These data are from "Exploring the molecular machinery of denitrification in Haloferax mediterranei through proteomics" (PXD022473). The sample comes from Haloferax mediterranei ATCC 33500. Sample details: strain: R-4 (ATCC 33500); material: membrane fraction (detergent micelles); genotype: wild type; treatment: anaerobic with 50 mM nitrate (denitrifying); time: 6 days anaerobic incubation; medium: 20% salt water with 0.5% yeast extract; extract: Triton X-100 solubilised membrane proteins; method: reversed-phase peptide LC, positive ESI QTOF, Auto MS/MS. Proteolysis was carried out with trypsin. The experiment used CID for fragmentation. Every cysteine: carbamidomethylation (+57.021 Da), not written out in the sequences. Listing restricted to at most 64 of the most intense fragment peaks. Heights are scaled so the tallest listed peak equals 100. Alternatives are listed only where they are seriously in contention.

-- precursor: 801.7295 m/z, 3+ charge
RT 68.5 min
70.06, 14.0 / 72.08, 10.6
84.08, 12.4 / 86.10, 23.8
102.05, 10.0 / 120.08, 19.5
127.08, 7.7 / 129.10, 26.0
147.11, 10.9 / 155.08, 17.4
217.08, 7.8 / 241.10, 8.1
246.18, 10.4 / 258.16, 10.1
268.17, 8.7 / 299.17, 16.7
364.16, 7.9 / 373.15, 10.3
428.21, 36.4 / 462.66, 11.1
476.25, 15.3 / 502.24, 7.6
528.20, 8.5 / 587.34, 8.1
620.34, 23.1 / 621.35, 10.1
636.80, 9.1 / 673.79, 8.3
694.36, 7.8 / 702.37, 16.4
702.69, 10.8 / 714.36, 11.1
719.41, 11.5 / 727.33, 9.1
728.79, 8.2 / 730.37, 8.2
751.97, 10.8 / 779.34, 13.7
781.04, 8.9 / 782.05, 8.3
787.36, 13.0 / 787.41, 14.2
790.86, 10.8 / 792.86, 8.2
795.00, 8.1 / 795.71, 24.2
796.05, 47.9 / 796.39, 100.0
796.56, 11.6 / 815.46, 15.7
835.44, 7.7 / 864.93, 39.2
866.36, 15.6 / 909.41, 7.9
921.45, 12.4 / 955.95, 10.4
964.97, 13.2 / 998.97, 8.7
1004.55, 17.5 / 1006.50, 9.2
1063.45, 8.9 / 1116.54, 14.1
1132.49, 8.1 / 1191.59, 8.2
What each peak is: 587.34: y5; 702.37: y6; 815.46: y7; 694.36: y12^2+; 864.93: y15^2+; 921.45: y16^2+; 1116.54: y19^2+; 795.71: parent-18^3+; 796.05: parent-17^3+; 70.06: Imm-P; 72.08: Imm-V; 86.10: Imm-L/I; 102.05: Imm-E; 120.08: Imm-F; 796.39: parent-17^3+ iso1
Suggested sequence: K(+43.01)FENIPDEEKDEALDEAVIR
How sure: possible
Other possibilities: none